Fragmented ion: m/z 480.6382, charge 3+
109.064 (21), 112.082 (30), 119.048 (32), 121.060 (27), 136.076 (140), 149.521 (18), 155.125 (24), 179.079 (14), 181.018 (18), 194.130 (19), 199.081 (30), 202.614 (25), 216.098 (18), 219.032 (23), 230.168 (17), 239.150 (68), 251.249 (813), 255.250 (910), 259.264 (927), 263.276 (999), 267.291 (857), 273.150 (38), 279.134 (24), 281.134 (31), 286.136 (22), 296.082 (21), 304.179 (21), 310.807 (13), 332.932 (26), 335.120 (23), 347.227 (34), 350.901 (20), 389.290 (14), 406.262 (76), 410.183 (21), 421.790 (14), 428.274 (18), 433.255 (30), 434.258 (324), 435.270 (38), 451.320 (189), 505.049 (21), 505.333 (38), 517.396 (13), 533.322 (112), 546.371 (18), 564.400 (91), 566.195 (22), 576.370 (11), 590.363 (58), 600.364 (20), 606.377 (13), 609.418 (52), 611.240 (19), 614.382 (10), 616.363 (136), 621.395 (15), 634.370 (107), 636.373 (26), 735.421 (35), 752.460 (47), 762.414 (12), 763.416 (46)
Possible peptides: {"[TMTpro]-EVTELIK[TMTpro]": 0.65, "[TMTpro]-IDTEIIK[TMTpro]": 0.25}
The evidence is split between these peptides.
Measured neutral mass: 1438.893 Da
Fragment assignments under the best match:
y1 +K[TMTpro]: 451.320
y2 +I: 564.400
b1 +[TMTpro]-E: 434.258
b2 +V: 533.322
b3 +T: 634.370
b4 +E: 763.416
b3-H2O: 616.363
a1: 406.262
a2: 505.333
a3: 606.377
a4: 735.421

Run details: Species: Cricetulus griseus. The sample: run type: fraction series; strain: CHO-K1 GS; material: cells; extract: tryptic peptides, high pH reversed-phase fraction; fraction: fraction 2. Digestion of the proteins employed trypsin. MS/MS acquired on timsTOF Pro.